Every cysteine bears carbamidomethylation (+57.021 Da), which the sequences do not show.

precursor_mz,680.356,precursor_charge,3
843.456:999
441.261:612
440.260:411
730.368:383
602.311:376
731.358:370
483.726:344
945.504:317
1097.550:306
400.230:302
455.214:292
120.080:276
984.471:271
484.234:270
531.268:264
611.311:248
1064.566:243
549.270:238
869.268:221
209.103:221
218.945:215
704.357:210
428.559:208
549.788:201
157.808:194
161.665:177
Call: SPLEGGSPSTALVLQAMPQR (0.90)
Elemental formula: C87H147N25O29S; Intensity explained: 39%; Precursor neutral mass: 2038.046 Da; Residues whose order the peaks leave open: S1-G5, G6-A11, P18-R20
Peak assignments:
843.456:999 "y7"
441.261:612 "n/a"
440.260:411 "n/a"
730.368:383 "y6"
602.311:376 "y5"
731.358:370 "n/a"
483.726:344 "n/a"
945.504:317 "n/a"
1097.550:306 "b12"
400.230:302 "y3"
455.214:292 "n/a"
120.080:276 "n/a"
984.471:271 "b11"
484.234:270 "b5"
531.268:264 "y4"
611.311:248 "n/a"
1064.566:243 "n/a"
549.270:238 "n/a"
869.268:221 "n/a"
209.103:221 "n/a"
218.945:215 "n/a"
704.357:210 "n/a"
428.559:208 "n/a"
549.788:201 "n/a"
157.808:194 "n/a"
161.665:177 "n/a"

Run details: Organisms in this study: Spodoptera frugiperda and Trichoplusia ni. Sample details: strain: High Five; material: cells; extract: tryptic peptides, high pH reversed-phase prefractionated; method: MaxQuant Andromeda peak list, HCD FTMS. Proteins were cut into peptides with trypsin. Processing: isotope clusters collapsed and converted to charge 1; other peaks left as measured.